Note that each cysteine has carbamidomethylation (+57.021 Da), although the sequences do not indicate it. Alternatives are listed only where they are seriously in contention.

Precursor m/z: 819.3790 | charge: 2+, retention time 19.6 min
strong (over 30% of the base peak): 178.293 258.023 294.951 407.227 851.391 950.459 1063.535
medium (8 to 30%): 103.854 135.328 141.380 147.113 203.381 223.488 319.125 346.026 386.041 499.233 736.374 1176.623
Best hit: GDECLLVDNSQPYK (99%)
Modifications: only the fixed ones | Formula: C69H108N18O26S | Calculated mass: 1636.7403 Da | Error: +1.9 ppm | Backbone bonds with an ion: 7 of 13 | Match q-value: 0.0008 | Observed mass: 1636.743 Da
Peak labels:
- y1, 147.113
- y3, 407.227
- y6, 736.374
- y7, 851.391
- y8, 950.459
- y9, 1063.535
- y10, 1176.623

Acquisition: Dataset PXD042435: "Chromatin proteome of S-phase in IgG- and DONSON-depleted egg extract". The biological source of the sample is Xenopus laevis. Experimental condition: material: egg extract replicating chromatin; fraction: band 02. The proteins were cleaved with trypsin. Note that the instrument was Orbitrap Fusion Lumos.